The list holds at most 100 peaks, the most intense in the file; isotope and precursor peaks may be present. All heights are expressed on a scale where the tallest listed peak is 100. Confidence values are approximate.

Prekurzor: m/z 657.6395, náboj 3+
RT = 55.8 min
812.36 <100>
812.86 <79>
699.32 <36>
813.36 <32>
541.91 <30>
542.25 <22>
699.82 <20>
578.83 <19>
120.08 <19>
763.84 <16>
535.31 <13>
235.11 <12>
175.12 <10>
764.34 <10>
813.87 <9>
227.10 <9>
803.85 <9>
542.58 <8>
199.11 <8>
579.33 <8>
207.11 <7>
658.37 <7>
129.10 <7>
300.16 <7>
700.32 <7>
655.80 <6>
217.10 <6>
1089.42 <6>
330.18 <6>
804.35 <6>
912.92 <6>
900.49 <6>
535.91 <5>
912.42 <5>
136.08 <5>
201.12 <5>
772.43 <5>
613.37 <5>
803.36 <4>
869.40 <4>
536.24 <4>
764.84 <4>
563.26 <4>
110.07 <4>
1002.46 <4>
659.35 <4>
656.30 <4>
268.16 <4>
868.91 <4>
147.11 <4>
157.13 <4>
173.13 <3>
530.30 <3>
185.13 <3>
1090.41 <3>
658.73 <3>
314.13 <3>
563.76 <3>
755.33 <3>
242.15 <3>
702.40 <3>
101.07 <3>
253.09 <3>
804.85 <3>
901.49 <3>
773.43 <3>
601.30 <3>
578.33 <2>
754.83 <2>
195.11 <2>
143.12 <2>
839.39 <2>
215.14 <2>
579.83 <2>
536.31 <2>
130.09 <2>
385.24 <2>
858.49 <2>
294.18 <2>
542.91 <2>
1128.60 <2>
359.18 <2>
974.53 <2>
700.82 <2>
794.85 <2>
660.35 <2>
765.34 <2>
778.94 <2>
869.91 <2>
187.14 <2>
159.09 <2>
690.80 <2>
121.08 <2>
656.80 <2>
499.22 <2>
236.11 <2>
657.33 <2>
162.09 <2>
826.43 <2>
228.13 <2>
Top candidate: FSIPESGQGGTEMDGFRR
Probability: 99%
Other candidates: none in contention
Mods: none
Chemical formula: C83H127N25O29S
Cleavages seen: 9 of 17
Taxon: Homo sapiens
Measured neutral mass: 1969.897 Da
Stretches of unproven order: G7-Q8, G9-D14, G15-R17
Identified fragments: Imm-Q at 101.07 | Imm-F at 120.08 | Imm-F M+1 at 121.08 | internal-SI-CO at 173.13 | y1 at 175.12 | internal-PE-CO at 199.11 | internal-SI at 201.12 | a2 at 207.11 | b2-H2O at 217.10 | internal-PE at 227.10 | b2 at 235.11 | b2 M+1 at 236.11 | y4++ at 268.16 | internal-PES at 314.13 | b3-H2O at 330.18 | internal-PESGQ at 499.22 | y4 at 535.31 | y4 M+1 at 536.31 | y15+++ at 541.91 | y15+++ M+1 at 542.25 | y15+++ M+2 at 542.58 | y15+++ M+3 at 542.91 | y10++ at 563.26 | y10++ M+1 at 563.76 | y12++ at 655.80 | y12++ M+1 at 656.30 | y12++ M+2 at 656.80 | y13-NH3++ at 690.80 | y13++ at 699.32 | y13++ M+1 at 699.82 | y13++ M+2 at 700.32 | y13++ M+3 at 700.82 | y14-H2O++ at 754.83 | y14-NH3++ at 755.33 | y14++ at 763.84 | y14++ M+1 at 764.34 | y14++ M+2 at 764.84 | y14++ M+3 at 765.34 | y15-H2O++ at 803.36 | y15-NH3++ at 803.85 | y15-NH3++ M+1 at 804.35 | y15-NH3++ M+2 at 804.85 | y15++ at 812.36 | y15++ M+1 at 812.86 | y15++ M+2 at 813.36 | y15++ M+3 at 813.87 | y16++ at 868.91 | y16++ M+1 at 869.40 | y16++ M+2 at 869.91 | y17++ at 912.42 | y17++ M+1 at 912.92

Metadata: Sample from Homo sapiens. Experimental condition: material: kidney tissue; method: LC-MS/MS, Q Exactive HF. Peptides were produced with trypsin as the protease. The experiment used HCD for fragmentation.